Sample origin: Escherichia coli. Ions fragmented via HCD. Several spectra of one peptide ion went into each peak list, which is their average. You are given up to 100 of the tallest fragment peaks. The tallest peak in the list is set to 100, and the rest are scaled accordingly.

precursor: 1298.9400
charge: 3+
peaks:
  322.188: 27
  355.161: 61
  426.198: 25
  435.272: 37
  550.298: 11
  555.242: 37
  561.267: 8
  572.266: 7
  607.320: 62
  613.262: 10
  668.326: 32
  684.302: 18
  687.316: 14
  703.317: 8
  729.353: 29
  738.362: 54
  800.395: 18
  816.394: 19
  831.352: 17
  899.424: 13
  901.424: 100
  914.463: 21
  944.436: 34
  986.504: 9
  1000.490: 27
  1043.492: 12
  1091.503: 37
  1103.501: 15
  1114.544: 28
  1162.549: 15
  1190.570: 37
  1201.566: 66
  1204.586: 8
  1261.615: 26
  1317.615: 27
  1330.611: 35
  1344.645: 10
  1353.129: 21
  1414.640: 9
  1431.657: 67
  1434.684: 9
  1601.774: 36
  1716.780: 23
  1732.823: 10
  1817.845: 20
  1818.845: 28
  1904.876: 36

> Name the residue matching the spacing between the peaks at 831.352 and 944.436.
The match is leucine or isoleucine (L/I): gap 113.084, residue mass 113.084.

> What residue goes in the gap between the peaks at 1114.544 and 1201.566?
The gap is 87.022, which matches serine (S), residue mass 87.032.

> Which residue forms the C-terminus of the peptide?
Residue: arginine (R).

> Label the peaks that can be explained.
mz,ion
322.188,y2
435.272,y3
550.298,y4
607.320,y5
738.362,y6
901.424,y7
1000.490,y8
1114.544,y9
1201.566,y10
1330.611,y11
1431.657,y12
1601.774,y14
1716.780,y15
1817.845,y16
1904.876,y17
1317.615,y24²⁺
1353.129,y25²⁺
831.352,b7
944.436,b8
1091.503,b9
1190.570,b10
1261.615,b11
1414.640,y12-NH3
613.262,b5-H2O
684.302,b6-H2O
355.161,int PEQ
426.198,int PEQA
555.242,int PEQAE
668.326,int PEQAEL
1818.845,y16 isotope

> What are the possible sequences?
1) EFPEQAELFVAPAFGEN(deam)LSTDGLTESNVYMGDIFR - secure, 99%

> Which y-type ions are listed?
y2, y3, y4, y5, y6, y7, y8, y9, y10, y11, y12, y14, y15, y16, y17, y24 and y25.

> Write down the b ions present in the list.
b7, b8, b9, b10 and b11.

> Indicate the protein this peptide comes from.
Protein YiiM (yiiM, P32157), residues 71 to 105.

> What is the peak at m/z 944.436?
At m/z 944.436 the ion is b8, which denotes the first 8 residues (EFPEQAEL), charge 1+.